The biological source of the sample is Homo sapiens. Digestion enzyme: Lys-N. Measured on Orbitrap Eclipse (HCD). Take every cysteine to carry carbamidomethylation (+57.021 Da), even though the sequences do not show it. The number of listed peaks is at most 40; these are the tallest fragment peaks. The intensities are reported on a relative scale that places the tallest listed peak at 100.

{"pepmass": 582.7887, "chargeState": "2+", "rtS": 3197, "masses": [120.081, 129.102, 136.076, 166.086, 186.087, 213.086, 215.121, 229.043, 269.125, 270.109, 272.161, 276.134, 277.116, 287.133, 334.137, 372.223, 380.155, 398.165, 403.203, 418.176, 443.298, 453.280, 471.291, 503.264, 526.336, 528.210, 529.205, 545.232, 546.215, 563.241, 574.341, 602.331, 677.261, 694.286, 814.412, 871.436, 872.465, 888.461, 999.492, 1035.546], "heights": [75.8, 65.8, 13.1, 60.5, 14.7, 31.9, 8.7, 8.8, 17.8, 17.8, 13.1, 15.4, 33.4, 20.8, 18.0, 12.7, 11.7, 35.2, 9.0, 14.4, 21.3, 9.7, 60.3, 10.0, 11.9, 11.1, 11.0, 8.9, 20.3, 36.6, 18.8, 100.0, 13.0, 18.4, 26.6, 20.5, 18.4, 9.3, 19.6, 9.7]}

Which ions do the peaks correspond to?
166.09: y1 +F; 563.24: y5; 694.29: y6 +M; 372.22: b4; 471.29: b5 +V; 602.33: b6 +M; 814.41: b8 +PD; 871.44: b9 +G; 999.49: b10 +Q; 276.13: y2-H2O; 277.12: y2-NH3; 334.14: y3-NH3; 545.23: y5-H2O; 546.22: y5-NH3; 677.26: y6-NH3; 453.28: b5-H2O; 443.30: a5; 574.34: a6; 186.09: GQ internal; 213.09: PD internal; 270.11: PDG internal; 272.16: TAV internal; 398.17: PDGQ internal; 403.20: TAVM internal; 120.08: Imm-F

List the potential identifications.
{"KATAVMPDGQF": "almost certain"}

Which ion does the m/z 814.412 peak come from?
mz=814.412; ion=b8; description=the first 8 residues (KATAVMPD), charge 1+